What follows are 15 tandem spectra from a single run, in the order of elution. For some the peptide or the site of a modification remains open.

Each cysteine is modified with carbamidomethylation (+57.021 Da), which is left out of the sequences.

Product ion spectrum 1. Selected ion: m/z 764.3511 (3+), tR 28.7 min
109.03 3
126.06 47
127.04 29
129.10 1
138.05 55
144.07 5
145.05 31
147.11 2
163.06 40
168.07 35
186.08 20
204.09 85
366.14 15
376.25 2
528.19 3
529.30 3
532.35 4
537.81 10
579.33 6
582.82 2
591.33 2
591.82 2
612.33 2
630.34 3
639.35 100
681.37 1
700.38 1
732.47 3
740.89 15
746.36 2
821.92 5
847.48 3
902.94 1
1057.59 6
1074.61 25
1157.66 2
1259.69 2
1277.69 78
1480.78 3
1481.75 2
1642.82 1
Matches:
  LN(HexNAc2Hex5)DTVGVTKK	0.90
Ions assigned: 147.11 y(1) | 376.25 y(3) | 532.35 y(5) | 732.47 y(7) | 847.48 y(8) | 129.10 y(1)-H2O | 681.37 b(7)-H2O | 138.05 HexNAc fragment oxonium | 144.07 HexNAc fragment oxonium | 168.07 HexNAc-2H2O oxonium | 186.08 HexNAc-H2O oxonium | 204.09 HexNAc oxonium | 366.14 HexHexNAc oxonium | 528.19 Hex2HexNAc oxonium | 537.81 Y0^2 | 639.35 Y1^2 | 740.89 Y2^2 | 821.92 Y3^2 | 902.94 Y4^2 | 1074.61 Y0 | 1277.69 Y1 | 1480.78 Y2 | 1642.82 Y3

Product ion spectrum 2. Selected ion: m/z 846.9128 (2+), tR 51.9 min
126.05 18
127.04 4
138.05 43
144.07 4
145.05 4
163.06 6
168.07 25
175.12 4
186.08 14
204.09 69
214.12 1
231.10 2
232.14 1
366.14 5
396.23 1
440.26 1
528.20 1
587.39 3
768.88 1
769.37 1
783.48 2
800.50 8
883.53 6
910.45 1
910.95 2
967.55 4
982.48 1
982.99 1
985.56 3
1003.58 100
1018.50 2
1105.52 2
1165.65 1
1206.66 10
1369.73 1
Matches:
  N(HexNAc2Hex3)VTVVLR	0.90
Ions assigned: 175.12 y(1) | 587.39 y(5) | 214.12 b(2) | 396.23 b(4)-H2O | 138.05 HexNAc fragment oxonium | 144.07 HexNAc fragment oxonium | 168.07 HexNAc-2H2O oxonium | 186.08 HexNAc-H2O oxonium | 204.09 HexNAc oxonium | 366.14 HexHexNAc oxonium | 528.20 Hex2HexNAc oxonium | 800.50 Y0 | 1003.58 Y1 | 1206.66 Y2

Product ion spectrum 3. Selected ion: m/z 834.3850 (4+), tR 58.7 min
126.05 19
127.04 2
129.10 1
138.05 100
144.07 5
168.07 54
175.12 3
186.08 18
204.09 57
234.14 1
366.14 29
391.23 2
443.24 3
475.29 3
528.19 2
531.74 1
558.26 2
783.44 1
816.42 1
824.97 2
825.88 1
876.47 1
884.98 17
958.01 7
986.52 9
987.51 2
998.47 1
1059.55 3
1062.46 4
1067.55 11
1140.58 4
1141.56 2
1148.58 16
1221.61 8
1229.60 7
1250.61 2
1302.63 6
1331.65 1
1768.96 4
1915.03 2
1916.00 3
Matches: no reliable match

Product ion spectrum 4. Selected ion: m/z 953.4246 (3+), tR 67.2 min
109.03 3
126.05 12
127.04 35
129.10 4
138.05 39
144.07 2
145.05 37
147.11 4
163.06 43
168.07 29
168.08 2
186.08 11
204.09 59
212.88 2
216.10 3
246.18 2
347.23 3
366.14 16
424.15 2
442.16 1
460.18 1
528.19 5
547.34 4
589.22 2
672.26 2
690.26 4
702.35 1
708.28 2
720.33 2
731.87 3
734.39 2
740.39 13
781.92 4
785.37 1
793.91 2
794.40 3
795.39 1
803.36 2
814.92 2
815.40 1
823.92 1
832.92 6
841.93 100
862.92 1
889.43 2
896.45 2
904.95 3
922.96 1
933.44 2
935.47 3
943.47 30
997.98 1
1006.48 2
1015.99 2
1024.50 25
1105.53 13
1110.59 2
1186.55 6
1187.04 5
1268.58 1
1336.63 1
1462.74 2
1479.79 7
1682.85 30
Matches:
  SQNDKFN(HexNAc2Hex6)VSLTVK	0.90
Ions assigned: 147.11 y(1) | 246.18 y(2) | 347.23 y(3) | 547.34 y(5) | 216.10 b(2) | 720.33 b(6) | 933.44 b(8) | 129.10 y(1)-H2O | 138.05 HexNAc fragment oxonium | 144.07 HexNAc fragment oxonium | 168.07 HexNAc-2H2O oxonium | 186.08 HexNAc-H2O oxonium | 204.09 HexNAc oxonium | 366.14 HexHexNAc oxonium | 528.19 Hex2HexNAc oxonium | 740.39 Y0^2 | 841.93 Y1^2 | 943.47 Y2^2 | 1024.50 Y3^2 | 1105.53 Y4^2 | 1186.55 Y5^2 | 1479.79 Y0 | 1682.85 Y1

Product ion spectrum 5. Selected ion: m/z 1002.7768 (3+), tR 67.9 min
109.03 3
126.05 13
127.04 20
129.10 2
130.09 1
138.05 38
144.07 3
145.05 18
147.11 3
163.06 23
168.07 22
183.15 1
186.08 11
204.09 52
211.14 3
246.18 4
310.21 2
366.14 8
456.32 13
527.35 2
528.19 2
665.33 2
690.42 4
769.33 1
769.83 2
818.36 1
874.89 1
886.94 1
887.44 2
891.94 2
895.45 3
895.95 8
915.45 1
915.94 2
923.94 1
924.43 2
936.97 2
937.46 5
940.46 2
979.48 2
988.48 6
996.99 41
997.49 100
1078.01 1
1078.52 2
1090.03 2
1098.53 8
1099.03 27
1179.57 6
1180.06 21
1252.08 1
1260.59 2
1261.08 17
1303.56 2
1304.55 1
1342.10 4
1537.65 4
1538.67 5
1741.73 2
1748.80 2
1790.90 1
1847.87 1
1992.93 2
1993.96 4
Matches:
  NPCN(HexNAc2Hex5)ITREDYAPLVK	0.90
Ions assigned: 147.11 y(1) | 246.18 y(2) | 456.32 y(4) | 527.35 y(5) | 690.42 y(6) | 129.10 y(1)-H2O | 130.09 y(1)-NH3 | 138.05 HexNAc fragment oxonium | 144.07 HexNAc fragment oxonium | 168.07 HexNAc-2H2O oxonium | 186.08 HexNAc-H2O oxonium | 204.09 HexNAc oxonium | 366.14 HexHexNAc oxonium | 528.19 Hex2HexNAc oxonium | 895.45 Y0^2 | 996.99 Y1^2 | 1098.53 Y2^2 | 183.15 PL-CO internal | 211.14 PL internal | 310.21 PLV internal

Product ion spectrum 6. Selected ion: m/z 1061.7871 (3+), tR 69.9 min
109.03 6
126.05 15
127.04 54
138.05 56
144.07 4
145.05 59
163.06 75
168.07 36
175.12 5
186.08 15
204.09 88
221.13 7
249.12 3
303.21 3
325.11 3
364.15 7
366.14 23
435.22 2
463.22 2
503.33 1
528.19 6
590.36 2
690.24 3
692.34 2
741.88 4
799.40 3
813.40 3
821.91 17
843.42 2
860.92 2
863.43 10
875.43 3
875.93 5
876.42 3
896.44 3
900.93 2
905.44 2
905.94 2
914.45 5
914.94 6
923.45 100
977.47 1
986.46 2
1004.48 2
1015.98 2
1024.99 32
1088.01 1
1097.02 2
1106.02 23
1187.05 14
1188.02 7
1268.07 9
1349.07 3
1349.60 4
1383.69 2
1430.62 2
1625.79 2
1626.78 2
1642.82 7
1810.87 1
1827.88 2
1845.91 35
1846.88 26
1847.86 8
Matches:
  TFDVSNFQN(HexNAc2Hex7)SSIKR	0.90
Ions assigned: 175.12 y(1) | 303.21 y(2) | 503.33 y(4) | 590.36 y(5) | 249.12 b(2) | 364.15 b(3) | 463.22 b(4) | 221.13 a(2) | 435.22 a(4) | 138.05 HexNAc fragment oxonium | 144.07 HexNAc fragment oxonium | 168.07 HexNAc-2H2O oxonium | 186.08 HexNAc-H2O oxonium | 204.09 HexNAc oxonium | 366.14 HexHexNAc oxonium | 528.19 Hex2HexNAc oxonium | 821.91 Y0^2 | 923.45 Y1^2 | 1024.99 Y2^2 | 1106.02 Y3^2 | 1187.05 Y4^2 | 1268.07 Y5^2 | 1642.82 Y0 | 1845.91 Y1

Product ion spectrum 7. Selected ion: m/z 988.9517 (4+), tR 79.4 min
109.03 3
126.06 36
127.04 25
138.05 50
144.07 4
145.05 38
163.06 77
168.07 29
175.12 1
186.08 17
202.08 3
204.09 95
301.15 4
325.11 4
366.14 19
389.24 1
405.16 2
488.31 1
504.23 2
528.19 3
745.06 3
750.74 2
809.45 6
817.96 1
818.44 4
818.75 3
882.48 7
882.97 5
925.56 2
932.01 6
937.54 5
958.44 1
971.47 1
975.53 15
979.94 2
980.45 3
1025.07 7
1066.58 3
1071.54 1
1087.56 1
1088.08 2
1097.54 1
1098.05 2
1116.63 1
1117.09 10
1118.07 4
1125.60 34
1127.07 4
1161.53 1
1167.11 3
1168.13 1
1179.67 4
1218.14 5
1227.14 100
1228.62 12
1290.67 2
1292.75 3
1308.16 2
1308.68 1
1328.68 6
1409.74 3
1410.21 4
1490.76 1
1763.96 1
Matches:
  SN(HexNAc2Hex8)VSVEENVILEKPSHVELK	0.90
Ions assigned: 389.24 y(3) | 488.31 y(4) | 809.45 y(7) | 937.54 y(8) | 1066.58 y(9) | 1179.67 y(10) | 1292.75 y(11) | 817.96 y(14)^2 | 1763.96 y(15) | 882.48 y(15)^2 | 932.01 y(16)^2 | 975.53 y(17)^2 | 1025.07 y(18)^2 | 202.08 b(2) | 301.15 b(3) | 958.44 b(9) | 1071.54 b(10) | 138.05 HexNAc fragment oxonium | 144.07 HexNAc fragment oxonium | 168.07 HexNAc-2H2O oxonium | 186.08 HexNAc-H2O oxonium | 204.09 HexNAc oxonium | 366.14 HexHexNAc oxonium | 528.19 Hex2HexNAc oxonium | 750.74 Y0^3 | 818.44 Y1^3 | 1125.60 Y0^2 | 1227.14 Y1^2 | 1328.68 Y2^2 | 1490.76 Y4^2

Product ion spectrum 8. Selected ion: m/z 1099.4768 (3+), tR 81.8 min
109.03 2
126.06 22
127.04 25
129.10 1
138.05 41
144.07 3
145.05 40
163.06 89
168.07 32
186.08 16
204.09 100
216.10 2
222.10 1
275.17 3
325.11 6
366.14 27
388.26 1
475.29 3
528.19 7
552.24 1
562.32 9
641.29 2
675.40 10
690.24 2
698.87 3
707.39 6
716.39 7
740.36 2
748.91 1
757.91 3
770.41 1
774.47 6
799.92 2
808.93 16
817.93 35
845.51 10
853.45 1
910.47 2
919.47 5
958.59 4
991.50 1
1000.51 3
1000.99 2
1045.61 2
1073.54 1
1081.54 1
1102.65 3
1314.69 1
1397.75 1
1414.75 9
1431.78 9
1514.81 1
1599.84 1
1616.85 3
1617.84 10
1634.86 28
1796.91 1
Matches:
  QSN(HexNAc2Hex9)GSIAVISSLAGK	0.90
Ions assigned: 275.17 y(3) | 388.26 y(4) | 475.29 y(5) | 562.32 y(6) | 675.40 y(7) | 774.47 y(8) | 845.51 y(9) | 958.59 y(10) | 1102.65 y(12) | 216.10 b(2) | 129.10 y(1)-H2O | 641.29 b(7)-NH3 | 740.36 b(8)-NH3 | 853.45 b(9)-NH3 | 138.05 HexNAc fragment oxonium | 144.07 HexNAc fragment oxonium | 168.07 HexNAc-2H2O oxonium | 186.08 HexNAc-H2O oxonium | 204.09 HexNAc oxonium | 366.14 HexHexNAc oxonium | 528.19 Hex2HexNAc oxonium | 716.39 Y0^2 | 817.93 Y1^2 | 919.47 Y2^2 | 1000.51 Y3^2 | 1431.78 Y0 | 1634.86 Y1

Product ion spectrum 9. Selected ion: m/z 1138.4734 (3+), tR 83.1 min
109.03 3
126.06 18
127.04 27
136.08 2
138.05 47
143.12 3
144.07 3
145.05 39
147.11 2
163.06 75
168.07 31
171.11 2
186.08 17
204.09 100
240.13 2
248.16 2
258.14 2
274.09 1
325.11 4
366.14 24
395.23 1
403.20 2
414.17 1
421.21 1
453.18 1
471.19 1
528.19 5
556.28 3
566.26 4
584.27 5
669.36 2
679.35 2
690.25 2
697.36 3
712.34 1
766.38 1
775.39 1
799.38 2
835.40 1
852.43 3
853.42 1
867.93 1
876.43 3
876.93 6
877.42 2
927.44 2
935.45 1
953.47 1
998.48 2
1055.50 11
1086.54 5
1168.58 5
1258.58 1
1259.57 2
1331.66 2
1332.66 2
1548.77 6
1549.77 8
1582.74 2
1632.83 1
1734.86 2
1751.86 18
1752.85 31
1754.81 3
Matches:
  GISYYIGAQSN(HexNAc2Hex9)FTK	0.90
Ions assigned: 147.11 y(1) | 248.16 y(2) | 395.23 y(3) | 852.43 y(8) | 171.11 b(2) | 258.14 b(3) | 421.21 b(4) | 584.27 b(5) | 697.36 b(6) | 953.47 b(9) | 835.40 y(8)-NH3 | 556.28 y(10)-NH3^2 | 240.13 b(3)-H2O | 403.20 b(4)-H2O | 566.26 b(5)-H2O | 679.35 b(6)-H2O | 935.45 b(9)-H2O | 143.12 a(2) | 669.36 a(6) | 138.05 HexNAc fragment oxonium | 144.07 HexNAc fragment oxonium | 168.07 HexNAc-2H2O oxonium | 186.08 HexNAc-H2O oxonium | 204.09 HexNAc oxonium | 366.14 HexHexNAc oxonium | 528.19 Hex2HexNAc oxonium | 876.43 Y1^2 | 1548.77 Y0 | 1751.86 Y1 | 414.17 SYY internal | 136.08 Y immonium | 876.93 Y1^2 M+1 | 1549.77 Y0 M+1 | 1752.85 Y1 M+1

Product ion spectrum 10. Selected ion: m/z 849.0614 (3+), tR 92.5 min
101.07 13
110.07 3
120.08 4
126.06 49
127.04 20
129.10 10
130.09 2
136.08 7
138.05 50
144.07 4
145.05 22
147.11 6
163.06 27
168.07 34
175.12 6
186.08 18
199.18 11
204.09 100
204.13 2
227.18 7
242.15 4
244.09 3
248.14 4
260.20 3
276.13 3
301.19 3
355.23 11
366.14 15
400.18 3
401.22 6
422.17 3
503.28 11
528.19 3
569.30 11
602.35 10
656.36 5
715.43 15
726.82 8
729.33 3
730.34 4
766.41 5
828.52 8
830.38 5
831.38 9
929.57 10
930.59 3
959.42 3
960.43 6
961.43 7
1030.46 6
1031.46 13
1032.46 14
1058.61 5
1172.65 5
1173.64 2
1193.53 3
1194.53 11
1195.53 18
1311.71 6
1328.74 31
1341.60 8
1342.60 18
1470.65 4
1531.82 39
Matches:
  GVN(HexNAc2Hex5)ETLLVNELK	0.90
Ions assigned: 147.11 y(1) | 260.20 y(2) | 503.28 y(4) | 602.35 y(5) | 715.43 y(6) | 828.52 y(7) | 929.57 y(8) | 1058.61 y(9) | 1172.65 y(10) | 400.18 b(4) | 130.09 y(1)-NH3 | 129.10 a(2) | 138.05 HexNAc fragment oxonium | 144.07 HexNAc fragment oxonium | 168.07 HexNAc-2H2O oxonium | 186.08 HexNAc-H2O oxonium | 204.09 HexNAc oxonium | 366.14 HexHexNAc oxonium | 528.19 Hex2HexNAc oxonium | 766.41 Y1^2 | 1328.74 Y0 | 1531.82 Y1 | 199.18 LL-CO internal | 227.18 LL internal | 244.09 NE internal

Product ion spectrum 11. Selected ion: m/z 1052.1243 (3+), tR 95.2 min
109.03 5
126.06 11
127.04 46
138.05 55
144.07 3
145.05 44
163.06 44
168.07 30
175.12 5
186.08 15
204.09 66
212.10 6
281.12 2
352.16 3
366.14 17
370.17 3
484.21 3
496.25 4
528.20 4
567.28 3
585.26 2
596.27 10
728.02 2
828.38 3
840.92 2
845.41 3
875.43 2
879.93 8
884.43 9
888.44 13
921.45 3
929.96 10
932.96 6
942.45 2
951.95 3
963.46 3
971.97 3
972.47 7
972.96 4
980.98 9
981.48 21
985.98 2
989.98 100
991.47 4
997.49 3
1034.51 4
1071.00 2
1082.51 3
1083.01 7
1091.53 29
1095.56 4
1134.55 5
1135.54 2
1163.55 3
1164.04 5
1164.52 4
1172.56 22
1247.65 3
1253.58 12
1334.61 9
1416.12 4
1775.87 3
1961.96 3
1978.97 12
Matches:
  NPSANTFLHLN(HexNAc2Hex6)ASSFR	0.90
Ions assigned: 175.12 y(1) | 496.25 y(4) | 567.28 y(5) | 212.10 b(2) | 370.17 b(4) | 484.21 b(5) | 585.26 b(6) | 845.41 b(8) | 1095.56 b(10) | 281.12 b(3)-H2O | 352.16 b(4)-H2O | 828.38 b(8)-NH3 | 138.05 HexNAc fragment oxonium | 144.07 HexNAc fragment oxonium | 168.07 HexNAc-2H2O oxonium | 186.08 HexNAc-H2O oxonium | 204.09 HexNAc oxonium | 366.14 HexHexNAc oxonium | 728.02 Y2^3 | 888.44 Y0^2 | 989.98 Y1^2 | 1091.53 Y2^2 | 1172.56 Y3^2 | 1253.58 Y4^2 | 1334.61 Y5^2 | 1775.87 Y0 | 1978.97 Y1

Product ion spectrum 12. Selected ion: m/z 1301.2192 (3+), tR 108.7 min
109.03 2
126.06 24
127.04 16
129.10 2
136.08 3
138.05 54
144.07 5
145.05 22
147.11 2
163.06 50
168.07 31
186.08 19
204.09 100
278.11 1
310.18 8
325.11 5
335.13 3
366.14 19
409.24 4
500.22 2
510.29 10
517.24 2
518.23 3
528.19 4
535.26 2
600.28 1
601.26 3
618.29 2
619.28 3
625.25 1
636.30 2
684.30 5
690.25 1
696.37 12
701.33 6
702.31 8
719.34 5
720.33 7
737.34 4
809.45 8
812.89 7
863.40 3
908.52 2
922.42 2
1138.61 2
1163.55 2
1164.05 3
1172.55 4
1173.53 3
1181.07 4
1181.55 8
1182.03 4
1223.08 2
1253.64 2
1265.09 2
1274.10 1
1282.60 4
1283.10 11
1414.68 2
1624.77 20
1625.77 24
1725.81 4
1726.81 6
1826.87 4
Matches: no confident match

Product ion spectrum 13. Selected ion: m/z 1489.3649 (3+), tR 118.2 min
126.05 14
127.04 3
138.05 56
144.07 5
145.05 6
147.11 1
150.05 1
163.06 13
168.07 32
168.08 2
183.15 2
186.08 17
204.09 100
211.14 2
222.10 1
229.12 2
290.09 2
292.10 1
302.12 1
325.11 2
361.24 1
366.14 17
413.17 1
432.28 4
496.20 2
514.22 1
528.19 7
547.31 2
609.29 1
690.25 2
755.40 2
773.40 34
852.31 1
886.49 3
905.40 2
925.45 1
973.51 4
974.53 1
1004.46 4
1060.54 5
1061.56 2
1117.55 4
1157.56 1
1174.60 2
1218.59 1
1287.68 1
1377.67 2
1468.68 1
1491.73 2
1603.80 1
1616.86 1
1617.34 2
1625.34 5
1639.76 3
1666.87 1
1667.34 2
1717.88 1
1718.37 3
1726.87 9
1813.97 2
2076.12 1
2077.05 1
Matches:
  VEFDDKGNVITSYGNPILLN(HexNAc2Hex5)SSIPEDATIK	0.90
Ions assigned: 147.11 y(1) | 361.24 y(3) | 432.28 y(4) | 547.31 y(5) | 773.40 y(7) | 886.49 y(8) | 973.51 y(9) | 1060.54 y(10) | 1174.60 y(11) | 1287.68 y(12) | 229.12 b(2) | 905.40 b(8) | 1004.46 b(9) | 1117.55 b(10) | 1218.59 b(11) | 1468.68 b(13) | 1639.76 b(15) | 925.45 b(17)^2 | 755.40 y(7)-H2O | 1157.56 y(11)-NH3 | 138.05 HexNAc fragment oxonium | 144.07 HexNAc fragment oxonium | 168.07 HexNAc-2H2O oxonium | 186.08 HexNAc-H2O oxonium | 204.09 HexNAc oxonium | 366.14 HexHexNAc oxonium | 528.19 Hex2HexNAc oxonium | 1625.34 Y0^2 | 1726.87 Y1^2 | 183.15 PI-CO internal | 211.14 PI internal | 413.17 PEDA internal

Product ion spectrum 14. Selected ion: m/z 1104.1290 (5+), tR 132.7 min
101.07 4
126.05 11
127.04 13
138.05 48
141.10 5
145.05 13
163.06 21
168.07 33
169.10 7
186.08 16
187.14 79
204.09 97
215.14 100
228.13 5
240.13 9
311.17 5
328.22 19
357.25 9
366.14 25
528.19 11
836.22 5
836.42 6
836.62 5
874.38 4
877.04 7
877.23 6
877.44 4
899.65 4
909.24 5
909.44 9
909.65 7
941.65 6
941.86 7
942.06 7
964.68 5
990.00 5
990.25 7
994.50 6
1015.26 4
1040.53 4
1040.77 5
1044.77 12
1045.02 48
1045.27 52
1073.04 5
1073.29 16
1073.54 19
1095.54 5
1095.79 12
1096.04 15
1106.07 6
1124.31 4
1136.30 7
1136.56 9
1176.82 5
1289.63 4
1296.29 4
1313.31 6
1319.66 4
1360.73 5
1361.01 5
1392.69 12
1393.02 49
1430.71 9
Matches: unidentified

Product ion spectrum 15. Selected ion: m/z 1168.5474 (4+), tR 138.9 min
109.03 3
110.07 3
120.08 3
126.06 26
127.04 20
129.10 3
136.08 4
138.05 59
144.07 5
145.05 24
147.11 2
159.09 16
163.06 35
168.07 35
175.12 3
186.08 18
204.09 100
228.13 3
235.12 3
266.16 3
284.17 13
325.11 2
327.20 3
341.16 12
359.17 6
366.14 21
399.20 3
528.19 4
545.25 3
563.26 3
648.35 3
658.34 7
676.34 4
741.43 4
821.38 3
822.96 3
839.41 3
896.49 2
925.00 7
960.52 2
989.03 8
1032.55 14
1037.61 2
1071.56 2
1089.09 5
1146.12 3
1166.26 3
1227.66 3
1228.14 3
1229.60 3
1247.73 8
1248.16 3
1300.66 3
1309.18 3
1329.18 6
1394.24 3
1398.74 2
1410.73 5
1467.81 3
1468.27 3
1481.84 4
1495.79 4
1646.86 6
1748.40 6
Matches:
  ATWFGLYYN(HexNAc2Hex6)LSGAGFYPHPIGLELLIDHK	0.90
Ions assigned: 147.11 y(1) | 284.17 y(2) | 399.20 y(3) | 1037.61 y(9) | 1247.73 y(11) | 1481.84 y(13) | 741.43 y(13)^2 | 822.96 y(14)^2 | 896.49 y(15)^2 | 925.00 y(16)^2 | 960.52 y(17)^2 | 989.03 y(18)^2 | 1032.55 y(19)^2 | 1089.09 y(20)^2 | 1146.12 y(21)^2 | 1227.66 y(22)^2 | 1309.18 y(23)^2 | 1394.24 y(25)^2 | 359.17 b(3) | 563.26 b(5) | 676.34 b(6) | 839.41 b(7) | 1229.60 b(10) | 129.10 y(1)-H2O | 266.16 y(2)-H2O | 1300.66 y(23)-NH3^2 | 341.16 b(3)-H2O | 545.25 b(5)-H2O | 658.34 b(6)-H2O | 648.35 a(6) | 138.05 HexNAc fragment oxonium | 144.07 HexNAc fragment oxonium | 168.07 HexNAc-2H2O oxonium | 186.08 HexNAc-H2O oxonium | 204.09 HexNAc oxonium | 366.14 HexHexNAc oxonium | 528.19 Hex2HexNAc oxonium | 1646.86 Y0^2 | 1748.40 Y1^2 | 228.13 NL internal | 235.12 PH internal | 110.07 H immonium | 120.08 F immonium | 136.08 Y immonium | 159.09 W immonium

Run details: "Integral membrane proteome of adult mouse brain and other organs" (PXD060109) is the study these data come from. Sample species: Mus musculus. Experimental condition: genotype: wild type; material: lung; extract: integral membrane fraction (carbonate-extracted); time: adult. Proteolysis was carried out with trypsin.